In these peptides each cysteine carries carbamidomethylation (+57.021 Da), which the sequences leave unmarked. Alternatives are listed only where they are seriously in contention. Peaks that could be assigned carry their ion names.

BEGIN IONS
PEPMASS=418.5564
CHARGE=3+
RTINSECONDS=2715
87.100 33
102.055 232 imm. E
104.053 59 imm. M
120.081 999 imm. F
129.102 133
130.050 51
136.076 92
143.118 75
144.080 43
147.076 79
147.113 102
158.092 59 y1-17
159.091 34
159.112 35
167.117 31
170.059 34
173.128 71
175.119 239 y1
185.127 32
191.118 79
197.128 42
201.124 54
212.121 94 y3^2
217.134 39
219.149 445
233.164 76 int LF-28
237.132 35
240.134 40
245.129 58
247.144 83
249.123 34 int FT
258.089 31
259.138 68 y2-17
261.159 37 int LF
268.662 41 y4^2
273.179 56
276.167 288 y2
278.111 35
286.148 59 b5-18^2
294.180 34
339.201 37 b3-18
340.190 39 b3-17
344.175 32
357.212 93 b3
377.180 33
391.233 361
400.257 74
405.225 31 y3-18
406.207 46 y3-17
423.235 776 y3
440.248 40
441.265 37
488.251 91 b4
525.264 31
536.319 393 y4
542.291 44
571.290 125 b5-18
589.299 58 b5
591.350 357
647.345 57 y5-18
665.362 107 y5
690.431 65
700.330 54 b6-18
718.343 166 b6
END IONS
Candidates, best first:
* KLDMTELFTR (secure, 99%)
Modified residues: none; Calculated monoisotopic mass: 1252.6486 Da; Precursor mass error: -0.9 ppm; Cleavages seen: 7 of 9; Protein's organism: Psylliodes chrysocephalus; Neutral mass: 1252.647 Da; Stretches of unproven order: K1-D3

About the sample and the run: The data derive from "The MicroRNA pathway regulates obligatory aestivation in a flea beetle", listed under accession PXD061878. The sample analysed here came from Psylliodes chrysocephalus. Experimental condition: material: whole body, adult females (pool of 4). The peptides result from digestion with trypsin. Fragmentation: HCD; instrument: Q Exactive.